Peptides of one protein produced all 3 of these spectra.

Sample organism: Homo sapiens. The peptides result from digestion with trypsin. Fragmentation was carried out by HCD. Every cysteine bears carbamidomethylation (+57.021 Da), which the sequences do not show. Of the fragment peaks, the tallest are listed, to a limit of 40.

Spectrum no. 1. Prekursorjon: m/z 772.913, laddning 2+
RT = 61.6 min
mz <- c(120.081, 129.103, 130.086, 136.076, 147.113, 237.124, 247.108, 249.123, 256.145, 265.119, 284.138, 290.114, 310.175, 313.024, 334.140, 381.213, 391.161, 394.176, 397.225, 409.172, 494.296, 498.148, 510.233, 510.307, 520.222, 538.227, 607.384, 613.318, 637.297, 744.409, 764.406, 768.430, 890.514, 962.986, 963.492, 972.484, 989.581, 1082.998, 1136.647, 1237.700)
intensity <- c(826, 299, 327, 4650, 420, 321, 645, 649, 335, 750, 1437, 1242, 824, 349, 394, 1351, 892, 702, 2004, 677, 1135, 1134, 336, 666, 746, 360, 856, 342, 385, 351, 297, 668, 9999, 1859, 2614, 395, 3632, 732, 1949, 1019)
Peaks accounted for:
| m/z | ion |
|---|---|
| 147.113 | y1 +K |
| 381.213 | y3 +SF |
| 494.296 | y4 +L |
| 607.384 | y5 +L |
| 890.514 | y7 +PW |
| 989.581 | y8 +V |
| 1136.647 | y9 +F |
| 1237.700 | y10 +T |
| 744.409 | y12^2 +SY |
| 409.172 | b4 |
| 129.103 | y1-H2O |
| 130.086 | y1-NH3 |
| 290.114 | b3-H2O |
| 391.161 | b4-H2O |
| 538.227 | b5-H2O |
| 637.297 | b6-H2O |
| 764.406 | precursor-NH3^2 |
| 237.124 | int. YT-CO |
| 247.108 | int. YT-H2O |
| 249.123 | int. TF |
| 256.145 | int. PW-CO |
| 265.119 | int. YT |
| 284.138 | int. PW |
| 397.225 | int. PWL |
| 510.307 | int. PWLL |
| 120.081 | imm F |
| 136.076 | imm Y |
Candidate peptides:
1. GSYTFVPWLLSFK (prob. 0.99)

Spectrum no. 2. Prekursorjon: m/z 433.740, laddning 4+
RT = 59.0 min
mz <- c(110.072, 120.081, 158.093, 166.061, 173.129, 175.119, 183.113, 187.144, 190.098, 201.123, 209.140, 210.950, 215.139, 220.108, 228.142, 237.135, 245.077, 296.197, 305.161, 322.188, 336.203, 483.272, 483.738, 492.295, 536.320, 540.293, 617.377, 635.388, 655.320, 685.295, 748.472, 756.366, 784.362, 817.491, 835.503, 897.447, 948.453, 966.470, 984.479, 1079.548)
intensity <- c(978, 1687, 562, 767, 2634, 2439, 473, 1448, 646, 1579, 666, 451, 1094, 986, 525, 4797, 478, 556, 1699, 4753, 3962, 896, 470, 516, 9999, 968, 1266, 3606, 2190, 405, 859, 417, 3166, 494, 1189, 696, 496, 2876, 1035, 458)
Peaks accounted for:
| m/z | ion |
|---|---|
| 175.119 | y1 +R |
| 322.188 | y2 +F |
| 536.320 | y4 +TL |
| 635.388 | y5 +V |
| 748.472 | y6 +L |
| 835.503 | y7 +S |
| 237.135 | b2 +VH |
| 336.203 | b3 +V |
| 483.272 | b4 +F |
| 540.293 | b5 +G |
| 655.320 | b6 +D |
| 784.362 | b7 +E |
| 897.447 | b8 +L |
| 984.479 | b9 +S |
| 158.093 | y1-NH3 |
| 305.161 | y2-NH3 |
| 617.377 | y5-H2O |
| 817.491 | y7-H2O |
| 966.470 | b9-H2O |
| 483.738 | b9-H2O^2 |
| 1079.548 | b10-H2O |
| 209.140 | a2 |
| 756.366 | a7 |
| 173.129 | int. LS-CO |
| 183.113 | int. LS-H2O |
| 187.144 | int. TL-CO |
| 201.123 | int. LS |
| 215.139 | int. TL |
| 245.077 | int. DE |
| 110.072 | imm H |
| 120.081 | imm F |
Candidate peptides:
1. VHVFGDELSLVTLFR (prob. 0.90)

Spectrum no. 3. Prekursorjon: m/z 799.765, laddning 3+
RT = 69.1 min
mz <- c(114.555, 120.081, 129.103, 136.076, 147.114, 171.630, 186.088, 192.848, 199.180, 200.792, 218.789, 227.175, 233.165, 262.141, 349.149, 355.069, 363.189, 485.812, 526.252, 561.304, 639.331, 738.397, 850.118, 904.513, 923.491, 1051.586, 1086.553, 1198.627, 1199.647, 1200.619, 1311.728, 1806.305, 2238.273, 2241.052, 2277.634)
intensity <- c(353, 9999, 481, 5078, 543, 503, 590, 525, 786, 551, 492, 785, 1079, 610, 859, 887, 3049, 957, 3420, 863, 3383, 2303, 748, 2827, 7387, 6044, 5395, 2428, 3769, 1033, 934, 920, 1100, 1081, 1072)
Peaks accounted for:
| m/z | ion |
|---|---|
| 147.114 | y1 +K |
| 262.141 | y2 +D |
| 363.189 | y3 +T |
| 526.252 | y4 +Y |
| 639.331 | y5 +L |
| 738.397 | y6 +V |
| 923.491 | y8 +GQ |
| 1086.553 | y9 +Y |
| 1199.647 | y10 +I |
| 227.175 | b2 +IL |
| 904.513 | b8 |
| 1051.586 | b9 +F |
| 1311.728 | b11 +FI |
| 129.103 | y1-H2O |
| 199.180 | a2 |
| 186.088 | int. GQ |
| 349.149 | int. YGQ |
| 120.081 | imm F |
| 136.076 | imm Y |
Candidate peptides:
1. ILVKETGYFFIYGQVLYTDK (prob. 0.99)

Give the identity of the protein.
Tumor necrosis factor ligand superfamily member 13B (TNFSF13B, Q9Y275).

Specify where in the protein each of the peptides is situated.
GSYTFVPWLLSFK (161-173), ILVKETGYFFIYGQVLYTDK (185-204), VHVFGDELSLVTLFR (217-231).

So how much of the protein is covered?
48 of its 285 residues (17%).